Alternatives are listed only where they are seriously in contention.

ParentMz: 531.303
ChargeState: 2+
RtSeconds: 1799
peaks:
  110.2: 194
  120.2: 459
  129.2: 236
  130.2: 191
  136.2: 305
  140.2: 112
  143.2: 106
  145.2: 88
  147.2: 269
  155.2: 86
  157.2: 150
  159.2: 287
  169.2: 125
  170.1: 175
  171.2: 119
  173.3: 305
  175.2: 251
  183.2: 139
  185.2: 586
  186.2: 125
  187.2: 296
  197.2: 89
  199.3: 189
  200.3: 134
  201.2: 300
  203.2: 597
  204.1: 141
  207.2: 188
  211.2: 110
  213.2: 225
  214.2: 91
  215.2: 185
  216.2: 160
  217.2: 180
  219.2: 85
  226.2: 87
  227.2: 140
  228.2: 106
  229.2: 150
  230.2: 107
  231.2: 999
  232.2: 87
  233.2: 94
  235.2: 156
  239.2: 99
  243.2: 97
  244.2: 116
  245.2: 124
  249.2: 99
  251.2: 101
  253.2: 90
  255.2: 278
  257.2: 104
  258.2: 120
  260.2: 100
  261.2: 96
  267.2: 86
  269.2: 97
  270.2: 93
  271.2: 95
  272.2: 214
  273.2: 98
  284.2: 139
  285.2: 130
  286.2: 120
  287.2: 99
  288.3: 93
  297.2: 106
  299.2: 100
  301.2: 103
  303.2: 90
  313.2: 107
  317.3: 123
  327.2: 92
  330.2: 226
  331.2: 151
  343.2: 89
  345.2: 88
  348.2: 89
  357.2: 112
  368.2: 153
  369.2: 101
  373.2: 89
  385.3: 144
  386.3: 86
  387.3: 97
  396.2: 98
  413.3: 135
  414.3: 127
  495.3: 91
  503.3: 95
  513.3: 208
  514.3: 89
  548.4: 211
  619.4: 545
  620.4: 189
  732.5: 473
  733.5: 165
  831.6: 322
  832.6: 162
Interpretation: TEVIAYLPR - confident, 99%
Modifications: none; Bond coverage: 7 of 8; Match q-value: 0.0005; Source protein: Lysosomal alpha-glucosidase (LOC409365, A0A7M7R5S0); Position in protein: 798-806; Measured neutral mass: 1060.591 Da; Order not shown by the fragments: T1-E2
Peak assignments:
y1	175.2
y2	272.2
y3	385.3
y4	548.4
y5	619.4
y6	732.5
y7	831.6
b2	231.2
b3	330.2
y1-H2O	157.2
y2-NH3	255.2
b2-H2O	213.2
a2	203.2
imm. Y	136.2
y5 isotope	620.4
y6 isotope	733.5
y7 isotope	832.6

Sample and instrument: The sample was prepared from Apis mellifera. Sample details: material: hemocytes; extract: cell-surface tryptic shaving peptides. enzyme=trypsin. Fragmentation: HCD; instrument: Orbitrap Exploris 240. The fragment scans are low resolution (about ±0.5 m/z).